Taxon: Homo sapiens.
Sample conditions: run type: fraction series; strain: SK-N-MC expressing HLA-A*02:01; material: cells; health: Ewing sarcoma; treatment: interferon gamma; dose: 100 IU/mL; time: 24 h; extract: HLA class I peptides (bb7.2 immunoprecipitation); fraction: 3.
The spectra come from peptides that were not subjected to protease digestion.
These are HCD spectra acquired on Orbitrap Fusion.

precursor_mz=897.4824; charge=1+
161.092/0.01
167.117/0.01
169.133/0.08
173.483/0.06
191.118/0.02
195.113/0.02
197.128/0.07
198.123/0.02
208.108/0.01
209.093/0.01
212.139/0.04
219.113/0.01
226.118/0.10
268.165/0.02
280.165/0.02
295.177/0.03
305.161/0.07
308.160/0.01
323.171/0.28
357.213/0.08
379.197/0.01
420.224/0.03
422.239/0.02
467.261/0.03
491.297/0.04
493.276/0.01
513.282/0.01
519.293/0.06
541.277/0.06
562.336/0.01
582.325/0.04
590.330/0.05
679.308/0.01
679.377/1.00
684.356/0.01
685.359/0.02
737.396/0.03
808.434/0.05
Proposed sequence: FAPPQPVAA
Confidence in the match: firm
Also possible: n/a
Modified residues: none; Molecular formula: C43H64N10O11; Monoisotopic mass: 896.4756 Da; Share of listed intensity explained: 84%; Backbone bonds with an ion: 5 of 8; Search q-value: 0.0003; From protein: mRNA decay activator protein ZFP36 (ZFP36, P26651); Organism: Homo sapiens
Fragment annotation: y2+ at 161.09, int. PP-CO at 167.12, int. PV-CO at 169.13, a2+ at 191.12, int. PP at 195.11, int. PV at 197.13, int. PQ-CO at 198.12, b2+ at 219.11, int. PQ at 226.12, int. PVA at 268.17, int. PPQ at 323.17, y4+ at 357.21, int. PPQP at 420.22, int. PQPV at 422.24, int. PQPVA at 493.28, a5+ at 513.28, int. PPQPV at 519.29, b5+ at 541.28, y6+ at 582.33, int. PPQPVA at 590.33, y7+ at 679.38, b7+ at 737.40, b8+ at 808.43